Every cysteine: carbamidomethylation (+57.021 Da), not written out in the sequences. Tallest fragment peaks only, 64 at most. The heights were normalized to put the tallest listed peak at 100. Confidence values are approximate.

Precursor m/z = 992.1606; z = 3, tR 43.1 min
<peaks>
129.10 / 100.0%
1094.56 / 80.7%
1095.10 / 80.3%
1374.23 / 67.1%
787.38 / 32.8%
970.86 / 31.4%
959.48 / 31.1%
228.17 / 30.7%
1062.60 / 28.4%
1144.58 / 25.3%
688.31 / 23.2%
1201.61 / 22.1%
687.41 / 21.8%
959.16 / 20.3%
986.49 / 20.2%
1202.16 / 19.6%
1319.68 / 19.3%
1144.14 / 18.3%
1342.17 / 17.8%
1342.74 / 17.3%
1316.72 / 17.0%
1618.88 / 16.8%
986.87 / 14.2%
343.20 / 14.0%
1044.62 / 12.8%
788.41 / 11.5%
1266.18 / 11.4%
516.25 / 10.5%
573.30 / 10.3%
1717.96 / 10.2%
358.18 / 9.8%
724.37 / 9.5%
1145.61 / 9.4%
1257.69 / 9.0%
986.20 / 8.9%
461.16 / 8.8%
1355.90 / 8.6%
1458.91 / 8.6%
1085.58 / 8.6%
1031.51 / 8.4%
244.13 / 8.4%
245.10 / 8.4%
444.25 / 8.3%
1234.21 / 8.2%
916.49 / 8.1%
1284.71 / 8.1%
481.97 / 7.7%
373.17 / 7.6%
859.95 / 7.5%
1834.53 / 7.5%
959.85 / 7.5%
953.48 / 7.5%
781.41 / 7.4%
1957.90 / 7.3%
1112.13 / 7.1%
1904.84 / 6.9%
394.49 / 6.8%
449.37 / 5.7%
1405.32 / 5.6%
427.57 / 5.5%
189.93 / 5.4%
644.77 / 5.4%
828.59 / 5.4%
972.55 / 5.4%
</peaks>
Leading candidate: VKDTEDVPM[Oxidation]ILVGNKCDLEDERVVGK
P(correct): 90%
Other possibilities: nothing close
Elemental formula: C125H212N34O45S2
Monoisotopic mass: 2973.4787 Da
Bonds covered: 9 of 25
Protein's organism: Homo sapiens
Stretches of unproven order: V1-K2, P8-M9, I10-N14, K15-D20, E21-K26
Fragment ions: [(687.41, "y6"), (724.37, "y12²⁺"), (1094.56, "y19²⁺"), (1201.61, "y21²⁺"), (228.17, "b2"), (343.20, "b3"), (444.25, "b4"), (573.30, "b5"), (688.31, "b6"), (787.38, "b7"), (516.25, "b9²⁺"), (129.10, "y1-H2O"), (986.49, "prec-NH3³⁺"), (358.18, "internal PM[Oxidation]I"), (461.16, "internal DTED")]

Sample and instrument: Species sampled: Homo sapiens. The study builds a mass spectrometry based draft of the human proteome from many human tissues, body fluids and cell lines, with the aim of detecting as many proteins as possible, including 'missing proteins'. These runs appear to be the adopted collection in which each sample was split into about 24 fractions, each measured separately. Protease for the digest: trypsin. Dissociation method: HCD.